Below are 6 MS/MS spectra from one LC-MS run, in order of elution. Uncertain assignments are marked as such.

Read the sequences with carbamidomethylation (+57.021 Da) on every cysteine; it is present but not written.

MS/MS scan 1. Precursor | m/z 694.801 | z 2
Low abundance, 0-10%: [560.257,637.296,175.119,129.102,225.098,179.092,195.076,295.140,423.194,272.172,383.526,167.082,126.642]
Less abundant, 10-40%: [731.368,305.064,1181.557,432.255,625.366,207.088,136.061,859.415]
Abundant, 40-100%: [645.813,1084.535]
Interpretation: no reliable match
Precursor neutral mass: 1387.587 Da

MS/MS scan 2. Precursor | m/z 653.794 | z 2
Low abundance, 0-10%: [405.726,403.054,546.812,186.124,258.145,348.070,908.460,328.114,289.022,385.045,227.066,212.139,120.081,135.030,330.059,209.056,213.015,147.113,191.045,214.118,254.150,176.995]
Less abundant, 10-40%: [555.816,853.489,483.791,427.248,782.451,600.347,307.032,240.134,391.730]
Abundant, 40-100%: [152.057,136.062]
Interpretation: not identified
Precursor neutral mass: 1305.573 Da

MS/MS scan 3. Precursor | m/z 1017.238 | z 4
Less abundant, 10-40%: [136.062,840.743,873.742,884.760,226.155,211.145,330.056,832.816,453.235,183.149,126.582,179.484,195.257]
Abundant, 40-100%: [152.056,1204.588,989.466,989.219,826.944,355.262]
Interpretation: unknown
Precursor neutral mass: 4064.923 Da

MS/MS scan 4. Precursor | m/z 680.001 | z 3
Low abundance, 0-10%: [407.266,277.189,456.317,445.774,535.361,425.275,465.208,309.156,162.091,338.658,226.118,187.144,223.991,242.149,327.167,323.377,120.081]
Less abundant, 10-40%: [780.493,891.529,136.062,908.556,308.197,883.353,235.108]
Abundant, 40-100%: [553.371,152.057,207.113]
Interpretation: SFSDSS(+79.97)PQTIQGGLPPLVK, 60%; SFSDS(+79.97)SPQTIQGGLPPLVK, 15%; SFS(+79.97)DSSPQTIQGGLPPLVK, 10%
Protein match: Paraneoplastic antigen-like protein 5 (PNMA5, Q96PV4); Location: 373-391; Precursor neutral mass: 2036.981 Da
Annotation, assuming the first: 456.317: y4 | 553.371: y5 | 277.189: y5++ | 780.493: y8 | 908.556: y9 | 235.108: b2 | 891.529: y9-NH3 | 207.113: a2 | 226.118: int(PQ) | 242.149: int(IQ) | 308.197: int(LPP) | 309.156: int(PQT-H2O) | 327.167: int(PQT) | 407.266: int(PPLV) | 120.081: immonium F

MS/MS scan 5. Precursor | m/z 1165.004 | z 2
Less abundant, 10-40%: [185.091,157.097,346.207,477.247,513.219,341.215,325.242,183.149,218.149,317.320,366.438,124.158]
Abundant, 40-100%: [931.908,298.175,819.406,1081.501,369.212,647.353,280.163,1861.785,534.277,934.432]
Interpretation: SPLAPSEGAGS(+79.97)DVFDGDLGMGAAK, 50%; SPLAPS(+79.97)EGAGSDVFDGDLGMGAAK, 35%
Protein match: Receptor tyrosine-protein kinase erbB-2 (ERBB2, P04626); Location: 1073-1096; Precursor neutral mass: 2327.993 Da
Annotation, assuming the first: 218.149: y2 | 346.207: y4 | 477.247: y5 | 647.353: y7 | 819.406: y9 | 934.432: y10 | 1081.501: y11 | 185.091: b2 | 298.175: b3 | 369.212: b4 | 931.908: y20-H3PO4++ | 280.163: b3-H2O | 157.097: a2 | 341.215: a4

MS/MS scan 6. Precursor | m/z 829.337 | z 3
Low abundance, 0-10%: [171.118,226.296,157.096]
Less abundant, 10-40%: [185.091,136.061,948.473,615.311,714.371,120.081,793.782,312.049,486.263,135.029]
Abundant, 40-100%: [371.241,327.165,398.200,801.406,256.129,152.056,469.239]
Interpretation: none found
Precursor neutral mass: 2484.989 Da

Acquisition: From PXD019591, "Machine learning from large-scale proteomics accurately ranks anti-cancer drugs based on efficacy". The sample derives from Homo sapiens. Sample details: material: cancer cell line. The sample was digested using trypsin. Data acquired on Q Exactive Plus.